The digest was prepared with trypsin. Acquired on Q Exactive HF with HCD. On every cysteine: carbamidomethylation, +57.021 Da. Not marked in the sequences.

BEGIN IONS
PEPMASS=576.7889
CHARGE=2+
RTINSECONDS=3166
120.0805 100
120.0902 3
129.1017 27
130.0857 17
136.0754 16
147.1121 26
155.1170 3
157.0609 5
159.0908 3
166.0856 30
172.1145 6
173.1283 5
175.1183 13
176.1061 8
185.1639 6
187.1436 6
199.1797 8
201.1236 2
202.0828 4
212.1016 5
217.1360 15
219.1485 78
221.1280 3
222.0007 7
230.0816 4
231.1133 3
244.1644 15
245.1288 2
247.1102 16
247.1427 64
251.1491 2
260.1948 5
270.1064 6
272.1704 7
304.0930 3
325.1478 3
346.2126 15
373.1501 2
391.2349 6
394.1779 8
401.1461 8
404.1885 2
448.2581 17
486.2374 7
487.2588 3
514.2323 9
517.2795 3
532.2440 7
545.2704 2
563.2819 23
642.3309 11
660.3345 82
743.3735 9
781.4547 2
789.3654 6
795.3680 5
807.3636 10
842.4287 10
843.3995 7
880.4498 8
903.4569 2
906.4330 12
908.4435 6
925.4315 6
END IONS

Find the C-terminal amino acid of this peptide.
Lysine, i.e. K.

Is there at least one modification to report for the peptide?
Yes, as follows: oxidation on M4 and deamidation on N6.

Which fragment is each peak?
- 147.11: y1 +K
- 260.19: y2 +L
- 391.23: y3 +M
- 448.26: y4 +G
- 563.28: y5 +N(+0.98)
- 660.33: y6 +P
- 807.36: y7 +M(+15.99)
- 404.19: y7 2+
- 906.43: y8 +V
- 247.14: b2 +VF
- 346.21: b3 +V
- 129.10: y1-H2O
- 130.09: y1-NH3
- 743.37: y7-CH4SO
- 219.15: a2
- 217.14: internal ML-CO
- 245.13: internal ML
- 247.11: internal VM(+15.99)
- 270.11: internal PN(+0.98)G
- 304.09: internal N(+0.98)GM
- 394.18: internal FVM(+15.99)
- 401.15: internal PN(+0.98)GM
- 514.23: internal PN(+0.98)GML
- 120.08: F immonium

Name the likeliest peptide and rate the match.
VFVM(+15.99)PN(+0.98)GMLK (confident)

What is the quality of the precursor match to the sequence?
Compared with the calculated m/z (576.7932), the error amounts to -7.5 ppm.